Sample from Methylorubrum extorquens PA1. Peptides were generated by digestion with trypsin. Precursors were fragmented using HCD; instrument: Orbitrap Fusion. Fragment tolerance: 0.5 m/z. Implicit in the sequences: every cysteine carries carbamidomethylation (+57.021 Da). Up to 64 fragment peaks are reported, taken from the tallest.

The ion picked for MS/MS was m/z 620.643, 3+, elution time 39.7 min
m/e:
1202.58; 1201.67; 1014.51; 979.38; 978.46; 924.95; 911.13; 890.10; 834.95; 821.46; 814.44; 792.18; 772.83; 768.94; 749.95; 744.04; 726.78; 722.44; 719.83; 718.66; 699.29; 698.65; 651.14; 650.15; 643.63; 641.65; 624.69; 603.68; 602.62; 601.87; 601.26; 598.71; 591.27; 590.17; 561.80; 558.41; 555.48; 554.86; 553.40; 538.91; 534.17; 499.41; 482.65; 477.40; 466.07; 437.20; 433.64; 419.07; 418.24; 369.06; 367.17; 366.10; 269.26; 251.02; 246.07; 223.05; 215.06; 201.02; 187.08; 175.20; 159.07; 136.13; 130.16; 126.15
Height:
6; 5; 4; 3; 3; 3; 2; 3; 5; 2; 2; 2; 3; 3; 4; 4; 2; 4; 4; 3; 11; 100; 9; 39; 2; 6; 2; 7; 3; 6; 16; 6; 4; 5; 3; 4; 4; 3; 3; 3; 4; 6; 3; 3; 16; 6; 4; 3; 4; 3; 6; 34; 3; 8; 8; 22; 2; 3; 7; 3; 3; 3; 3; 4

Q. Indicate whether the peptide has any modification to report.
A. No, nothing to report.

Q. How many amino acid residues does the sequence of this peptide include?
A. It has 18 residues.

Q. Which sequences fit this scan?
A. SYDVPPPGGESLKDTAAR
Assignment confidence: very strong

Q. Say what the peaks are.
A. y14++ 698.65, y13++ 650.15, b3 366.10, a2 223.05, y14+++ 466.07, y12++ 601.26, b2 251.02, y2 246.07, b3 13C 367.17, y12 1201.67, y4 418.24, Y immonium 136.13, y1 175.20